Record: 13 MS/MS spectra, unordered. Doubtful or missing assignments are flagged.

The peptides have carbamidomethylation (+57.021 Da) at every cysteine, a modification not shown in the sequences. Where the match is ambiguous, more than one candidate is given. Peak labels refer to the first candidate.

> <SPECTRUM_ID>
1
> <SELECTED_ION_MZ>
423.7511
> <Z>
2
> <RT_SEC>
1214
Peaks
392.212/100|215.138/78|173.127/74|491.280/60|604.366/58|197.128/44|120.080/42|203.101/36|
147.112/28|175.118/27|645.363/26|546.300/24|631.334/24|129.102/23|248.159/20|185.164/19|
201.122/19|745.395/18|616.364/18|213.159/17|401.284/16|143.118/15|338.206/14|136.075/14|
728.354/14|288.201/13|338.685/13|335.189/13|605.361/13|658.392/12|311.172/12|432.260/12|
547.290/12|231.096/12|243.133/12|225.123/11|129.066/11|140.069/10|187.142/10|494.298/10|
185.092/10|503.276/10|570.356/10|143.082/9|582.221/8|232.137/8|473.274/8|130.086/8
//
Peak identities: 129.10 is y1-H2O, 130.09 is y1-NH3, 147.11 is y1, 215.14 is a2, 225.12 is b2-H2O, 243.13 is b2, 248.16 is y2, 335.19 is y3, 338.21 is b3-H2O, 392.21 is y4, 473.27 is y5-H2O, 491.28 is y5, 494.30 is b5-H2O, 604.37 is y6
Sequence: EILVGSTK
Confidence: high, 98%
Next best: nothing close

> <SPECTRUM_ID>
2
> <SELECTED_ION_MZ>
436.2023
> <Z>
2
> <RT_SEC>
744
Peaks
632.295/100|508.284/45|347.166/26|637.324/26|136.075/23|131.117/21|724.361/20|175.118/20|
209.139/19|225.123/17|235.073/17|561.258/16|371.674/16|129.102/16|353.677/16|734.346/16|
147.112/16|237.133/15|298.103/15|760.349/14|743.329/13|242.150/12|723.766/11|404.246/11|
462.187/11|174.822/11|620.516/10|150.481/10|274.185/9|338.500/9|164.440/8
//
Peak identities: 136.08 is imm(Y), 175.12 is y1, 235.07 is b2, 274.19 is y2, 353.68 is y6-H2O 2+, 508.28 is y4, 637.32 is y5, 724.36 is y6
Sequence: M[Oxidation]SEAYVR
Confidence: fairly high, 90%
Next best: nothing close

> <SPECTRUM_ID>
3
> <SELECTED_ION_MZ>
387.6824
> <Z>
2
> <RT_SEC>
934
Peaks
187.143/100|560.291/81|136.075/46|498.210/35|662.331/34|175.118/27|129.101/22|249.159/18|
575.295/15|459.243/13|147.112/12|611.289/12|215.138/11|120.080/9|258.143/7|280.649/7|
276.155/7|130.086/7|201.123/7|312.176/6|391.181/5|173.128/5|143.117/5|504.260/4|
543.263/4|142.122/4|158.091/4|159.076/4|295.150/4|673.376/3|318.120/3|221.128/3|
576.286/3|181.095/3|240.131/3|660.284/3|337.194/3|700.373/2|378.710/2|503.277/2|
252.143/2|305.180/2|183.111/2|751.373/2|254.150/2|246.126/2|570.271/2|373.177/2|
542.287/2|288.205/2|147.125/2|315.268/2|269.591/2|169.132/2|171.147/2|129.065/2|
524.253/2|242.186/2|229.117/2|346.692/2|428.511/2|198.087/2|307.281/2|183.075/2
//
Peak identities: no assignments
Sequence: unassigned

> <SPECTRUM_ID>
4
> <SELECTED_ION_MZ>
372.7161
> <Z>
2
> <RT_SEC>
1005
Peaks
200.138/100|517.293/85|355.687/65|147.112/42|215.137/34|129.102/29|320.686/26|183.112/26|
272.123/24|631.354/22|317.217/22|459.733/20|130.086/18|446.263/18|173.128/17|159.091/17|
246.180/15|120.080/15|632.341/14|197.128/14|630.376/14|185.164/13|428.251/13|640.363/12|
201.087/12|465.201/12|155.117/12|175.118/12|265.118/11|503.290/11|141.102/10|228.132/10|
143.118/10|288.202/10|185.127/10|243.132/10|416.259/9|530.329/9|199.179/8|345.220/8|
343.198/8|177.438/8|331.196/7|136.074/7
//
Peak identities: 129.10 is y1-H2O, 130.09 is y1-NH3, 147.11 is y1, 200.14 is a2, 228.13 is b2, 246.18 is y2, 272.12 is AEA internal, 317.22 is y3, 428.25 is y4-H2O, 446.26 is y4, 517.29 is y5, 630.38 is y6
Sequence: NLAEAVK
Confidence: fairly high, 95%
Next best: nothing close

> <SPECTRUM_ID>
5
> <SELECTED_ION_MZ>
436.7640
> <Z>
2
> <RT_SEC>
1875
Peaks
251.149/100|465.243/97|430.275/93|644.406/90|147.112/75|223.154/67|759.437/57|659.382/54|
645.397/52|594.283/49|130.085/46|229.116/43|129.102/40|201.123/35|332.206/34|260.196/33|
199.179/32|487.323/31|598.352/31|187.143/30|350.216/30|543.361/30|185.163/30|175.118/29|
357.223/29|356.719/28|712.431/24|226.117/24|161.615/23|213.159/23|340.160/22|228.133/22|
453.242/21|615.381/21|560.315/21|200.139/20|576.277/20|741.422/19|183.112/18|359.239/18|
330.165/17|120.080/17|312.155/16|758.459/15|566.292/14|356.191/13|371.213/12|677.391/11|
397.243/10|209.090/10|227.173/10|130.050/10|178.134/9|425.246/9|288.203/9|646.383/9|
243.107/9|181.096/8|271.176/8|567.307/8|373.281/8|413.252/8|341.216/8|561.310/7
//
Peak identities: 175.12 is y1, 201.12 is a2, 229.12 is b2, 271.18 is y2-NH3, 288.20 is y2, 312.16 is b3-H2O, 330.17 is b3, 359.24 is y3, 371.21 is y7-H2O 2+, 413.25 is y4-NH3, 430.28 is y4, 543.36 is y5, 567.31 is b6-H2O, 644.41 is y6, 741.42 is y7-H2O, 759.44 is y7
Sequence: LDTIAAIR
Confidence: high, 98%
Next best: nothing close

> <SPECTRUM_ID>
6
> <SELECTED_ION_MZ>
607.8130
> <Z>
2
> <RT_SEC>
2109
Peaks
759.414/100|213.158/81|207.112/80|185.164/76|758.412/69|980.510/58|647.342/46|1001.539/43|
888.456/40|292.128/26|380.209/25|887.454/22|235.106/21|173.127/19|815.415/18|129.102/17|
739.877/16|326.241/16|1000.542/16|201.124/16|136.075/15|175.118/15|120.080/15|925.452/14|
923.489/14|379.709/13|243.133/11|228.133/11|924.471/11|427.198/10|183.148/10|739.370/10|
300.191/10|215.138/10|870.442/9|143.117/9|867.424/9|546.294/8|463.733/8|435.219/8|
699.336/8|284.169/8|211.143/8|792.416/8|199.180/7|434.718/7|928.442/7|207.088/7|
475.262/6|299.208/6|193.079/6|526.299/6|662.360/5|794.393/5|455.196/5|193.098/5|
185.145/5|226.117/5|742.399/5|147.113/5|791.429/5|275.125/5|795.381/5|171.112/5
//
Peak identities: 120.08 is imm(F), 136.08 is imm(Y), 175.12 is y1, 207.11 is a2, 235.11 is b2, 292.13 is b3, 427.20 is a4, 435.22 is GYIT internal, 455.20 is b4, 546.29 is y5, 647.34 is y6, 923.49 is y8, 980.51 is y9
Sequence: SFGYITNTGVR
Confidence: fairly high, 85%
Next best: nothing close

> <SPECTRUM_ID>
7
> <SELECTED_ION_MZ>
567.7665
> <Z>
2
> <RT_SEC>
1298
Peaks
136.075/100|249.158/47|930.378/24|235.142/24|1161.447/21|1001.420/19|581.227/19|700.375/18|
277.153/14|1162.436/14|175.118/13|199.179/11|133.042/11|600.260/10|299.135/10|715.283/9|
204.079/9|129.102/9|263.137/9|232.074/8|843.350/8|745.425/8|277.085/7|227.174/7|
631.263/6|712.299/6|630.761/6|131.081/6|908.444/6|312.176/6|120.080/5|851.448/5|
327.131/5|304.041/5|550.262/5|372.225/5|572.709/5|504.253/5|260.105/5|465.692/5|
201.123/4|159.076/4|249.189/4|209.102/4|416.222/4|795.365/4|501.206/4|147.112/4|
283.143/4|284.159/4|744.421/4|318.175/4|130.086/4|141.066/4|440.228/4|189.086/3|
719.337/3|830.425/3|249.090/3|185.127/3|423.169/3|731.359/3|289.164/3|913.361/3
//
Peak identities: no assignments
Sequence: unknown

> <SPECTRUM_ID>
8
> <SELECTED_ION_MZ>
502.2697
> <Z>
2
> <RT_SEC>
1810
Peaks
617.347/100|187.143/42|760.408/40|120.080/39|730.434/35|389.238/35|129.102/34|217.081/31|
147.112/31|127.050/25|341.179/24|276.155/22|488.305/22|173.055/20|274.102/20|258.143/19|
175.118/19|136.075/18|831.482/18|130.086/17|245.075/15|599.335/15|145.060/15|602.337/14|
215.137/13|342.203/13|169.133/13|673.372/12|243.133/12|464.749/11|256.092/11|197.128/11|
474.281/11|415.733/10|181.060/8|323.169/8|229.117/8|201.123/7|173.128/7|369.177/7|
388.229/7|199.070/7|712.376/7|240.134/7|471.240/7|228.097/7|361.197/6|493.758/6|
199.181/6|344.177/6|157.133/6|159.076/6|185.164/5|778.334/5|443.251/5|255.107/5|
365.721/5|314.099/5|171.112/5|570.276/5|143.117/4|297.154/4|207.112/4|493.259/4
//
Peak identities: 129.10 is y1-H2O, 130.09 is y1-NH3, 145.06 is a2, 147.11 is y1, 173.06 is b2, 187.14 is TI-CO internal, 197.13 is TI-H2O internal, 199.07 is DT-H2O internal, 201.12 is EV-CO internal, 215.14 is TI internal, 217.08 is DT internal, 229.12 is EV internal, 243.13 is IE internal, 256.09 is b3-H2O, 258.14 is y2-H2O, 274.10 is b3, 276.16 is y2, 342.20 is IEV internal, 365.72 is y6 2+, 369.18 is b4-H2O, 389.24 is y3, 443.25 is TIEV internal, 464.75 is y8-H2O 2+, 471.24 is EVLE internal, 488.31 is y4, 493.26 is precursor-H2O 2+, 493.76 is precursor-NH3 2+, 599.34 is y5-H2O, 617.35 is y5, 730.43 is y6, 831.48 is y7
Sequence: GDTIEVLEK
Confidence: high, 99%
Next best: nothing close

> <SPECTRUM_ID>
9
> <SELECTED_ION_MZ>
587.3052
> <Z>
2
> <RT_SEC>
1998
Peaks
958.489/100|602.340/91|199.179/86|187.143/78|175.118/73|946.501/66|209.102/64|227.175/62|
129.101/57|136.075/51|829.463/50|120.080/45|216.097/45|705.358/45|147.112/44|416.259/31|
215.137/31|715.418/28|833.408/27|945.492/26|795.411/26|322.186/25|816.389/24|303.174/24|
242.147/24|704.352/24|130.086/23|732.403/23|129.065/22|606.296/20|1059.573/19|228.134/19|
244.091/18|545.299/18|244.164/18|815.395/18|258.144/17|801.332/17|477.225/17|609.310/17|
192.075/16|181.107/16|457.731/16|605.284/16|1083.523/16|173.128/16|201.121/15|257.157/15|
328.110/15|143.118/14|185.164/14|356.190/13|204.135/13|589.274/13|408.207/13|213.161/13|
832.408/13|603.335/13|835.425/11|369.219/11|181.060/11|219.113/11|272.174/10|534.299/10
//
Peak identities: 175.12 is y1, 216.10 is b2, 303.17 is y2, 328.11 is b3-NH3, 416.26 is y3, 602.34 is y4, 715.42 is y5, 829.46 is y6, 958.49 is y7
Sequence: TNENLWIQR
Confidence: high, 99%
Next best: nothing close

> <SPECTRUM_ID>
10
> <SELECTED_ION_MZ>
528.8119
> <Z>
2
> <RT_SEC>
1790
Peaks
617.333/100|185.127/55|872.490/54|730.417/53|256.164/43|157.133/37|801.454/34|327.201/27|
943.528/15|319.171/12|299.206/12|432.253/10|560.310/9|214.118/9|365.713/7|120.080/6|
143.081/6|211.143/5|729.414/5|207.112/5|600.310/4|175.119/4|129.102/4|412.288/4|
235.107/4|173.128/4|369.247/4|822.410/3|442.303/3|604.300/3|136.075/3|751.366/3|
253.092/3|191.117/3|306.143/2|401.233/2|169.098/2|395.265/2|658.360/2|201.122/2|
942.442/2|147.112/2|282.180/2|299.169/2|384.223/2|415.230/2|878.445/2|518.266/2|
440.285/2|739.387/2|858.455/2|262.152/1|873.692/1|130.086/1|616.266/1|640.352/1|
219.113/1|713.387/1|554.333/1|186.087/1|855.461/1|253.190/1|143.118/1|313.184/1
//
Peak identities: 143.08 is AA internal, 157.13 is a2, 175.12 is y1, 185.13 is b2, 186.09 is GQ internal, 214.12 is AAA internal, 256.16 is b3, 262.15 is y2, 299.17 is IGQ internal, 299.21 is a4, 313.18 is AAIG internal, 319.17 is y3, 327.20 is b4, 365.71 is y7 2+, 401.23 is y8 2+, 412.29 is a5, 415.23 is y4-NH3, 432.25 is y4, 440.29 is b5, 560.31 is y5, 600.31 is y6-NH3, 617.33 is y6, 713.39 is y7-NH3, 730.42 is y7, 801.45 is y8, 855.46 is y9-NH3, 872.49 is y9, 943.53 is y10
Sequence: LAAAIGQIGSR
Confidence: fairly high, 90%
Next best: nothing close

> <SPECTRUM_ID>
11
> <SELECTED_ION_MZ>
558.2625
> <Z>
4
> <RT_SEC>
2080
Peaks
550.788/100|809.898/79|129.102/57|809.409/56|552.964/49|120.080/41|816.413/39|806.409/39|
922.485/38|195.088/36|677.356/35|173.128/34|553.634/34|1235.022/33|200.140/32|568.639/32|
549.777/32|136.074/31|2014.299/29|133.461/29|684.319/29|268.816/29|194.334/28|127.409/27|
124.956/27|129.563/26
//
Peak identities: no assignments
Sequence: unknown

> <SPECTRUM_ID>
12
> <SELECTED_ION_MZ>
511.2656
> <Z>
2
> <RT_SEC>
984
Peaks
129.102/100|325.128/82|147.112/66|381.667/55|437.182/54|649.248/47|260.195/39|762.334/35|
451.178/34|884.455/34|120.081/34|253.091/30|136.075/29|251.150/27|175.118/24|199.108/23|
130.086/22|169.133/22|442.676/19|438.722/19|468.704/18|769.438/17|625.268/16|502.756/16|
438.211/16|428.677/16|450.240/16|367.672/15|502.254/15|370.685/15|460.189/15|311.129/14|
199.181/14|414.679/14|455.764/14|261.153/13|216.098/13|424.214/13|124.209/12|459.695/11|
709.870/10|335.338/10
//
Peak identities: no assignments
Sequence: no reliable match

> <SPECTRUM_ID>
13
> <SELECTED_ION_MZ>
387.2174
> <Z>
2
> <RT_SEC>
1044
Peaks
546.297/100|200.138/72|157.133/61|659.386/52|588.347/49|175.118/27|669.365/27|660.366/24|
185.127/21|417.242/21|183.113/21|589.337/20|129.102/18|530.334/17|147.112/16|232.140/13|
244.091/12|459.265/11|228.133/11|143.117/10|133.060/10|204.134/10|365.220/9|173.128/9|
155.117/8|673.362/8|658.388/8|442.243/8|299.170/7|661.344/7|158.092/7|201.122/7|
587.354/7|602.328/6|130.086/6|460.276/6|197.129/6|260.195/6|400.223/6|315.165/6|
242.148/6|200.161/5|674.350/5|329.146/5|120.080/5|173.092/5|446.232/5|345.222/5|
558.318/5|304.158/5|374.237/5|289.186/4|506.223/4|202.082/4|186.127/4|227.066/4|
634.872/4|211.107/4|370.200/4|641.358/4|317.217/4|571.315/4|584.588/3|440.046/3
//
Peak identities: 158.09 is y1-NH3, 175.12 is y1, 200.14 is a2, 211.11 is b2-NH3, 228.13 is b2, 232.14 is y2, 315.17 is b3, 345.22 is y3, 442.24 is y4-NH3, 459.27 is y4, 546.30 is y5, 659.39 is y6
Sequence: NLSNLGR
Confidence: low, 45%
Next best: NLSNIGR (low, 45%)

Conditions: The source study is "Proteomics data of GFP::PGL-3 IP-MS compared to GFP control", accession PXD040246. The analysed material came from Caenorhabditis elegans. Sample conditions: material: embryos; treatment: heat stress (26 °C); extract: GFP-Trap immunoprecipitation. Cleaved with trypsin. MS2 spectra: HCD, acquired on Orbitrap Exploris 480.